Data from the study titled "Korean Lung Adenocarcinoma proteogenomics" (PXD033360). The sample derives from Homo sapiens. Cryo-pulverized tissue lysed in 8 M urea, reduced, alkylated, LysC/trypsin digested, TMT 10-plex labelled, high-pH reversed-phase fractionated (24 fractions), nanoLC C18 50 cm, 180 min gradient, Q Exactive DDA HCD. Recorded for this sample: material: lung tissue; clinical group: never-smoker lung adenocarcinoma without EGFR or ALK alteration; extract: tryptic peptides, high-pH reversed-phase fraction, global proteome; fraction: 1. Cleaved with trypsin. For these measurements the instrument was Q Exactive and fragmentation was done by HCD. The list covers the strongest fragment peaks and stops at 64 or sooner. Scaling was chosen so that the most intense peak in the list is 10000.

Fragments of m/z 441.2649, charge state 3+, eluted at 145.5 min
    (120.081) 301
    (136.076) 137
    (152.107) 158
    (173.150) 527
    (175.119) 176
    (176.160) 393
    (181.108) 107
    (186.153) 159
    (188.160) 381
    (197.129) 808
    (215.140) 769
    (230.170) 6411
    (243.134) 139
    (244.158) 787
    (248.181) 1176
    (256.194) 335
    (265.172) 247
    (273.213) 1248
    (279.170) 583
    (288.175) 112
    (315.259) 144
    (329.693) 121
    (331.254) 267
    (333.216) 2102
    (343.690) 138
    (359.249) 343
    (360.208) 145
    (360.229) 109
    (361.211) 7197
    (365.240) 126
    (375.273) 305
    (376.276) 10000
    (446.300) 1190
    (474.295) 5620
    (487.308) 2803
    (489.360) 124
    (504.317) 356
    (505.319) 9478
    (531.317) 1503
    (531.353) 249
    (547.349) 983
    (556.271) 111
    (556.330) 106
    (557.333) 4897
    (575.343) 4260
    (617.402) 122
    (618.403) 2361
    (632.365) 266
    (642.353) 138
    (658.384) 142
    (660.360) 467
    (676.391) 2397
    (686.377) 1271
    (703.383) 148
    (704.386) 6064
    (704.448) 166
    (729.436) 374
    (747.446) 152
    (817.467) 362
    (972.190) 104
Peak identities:
mz,ion
197.129,LT-H2O internal
215.140,LT internal
230.170,intact tag
243.134,EL internal
244.158,y2-H2O²⁺
333.216,a1
359.249,y1-NH3
361.211,b1
376.276,y1
446.300,a2
474.295,b2
487.308,y2-H2O
505.319,y2
547.349,a3
557.333,b3-H2O
575.343,b3
618.403,y3
676.391,a4
686.377,b4-H2O
704.386,b4
729.436,y4-H2O
747.446,y4
817.467,b5
Peptide: [TMT6plex]-MLTELEK[TMT6plex]
Conf.: 0.99
Other contenders: -
PTMs: a TMT 6/10/11-plex tag on the N-terminus and a TMT 6/10/11-plex tag on K7
Elemental formula: C53[13C]8H106N10[15N]2O17S
Backbone bonds with an ion: 6 of 6
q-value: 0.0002
From protein: Protein S100-A8 (S100A8, P05109)
Protein positions: 1-7
Neutral mass: 1320.773 Da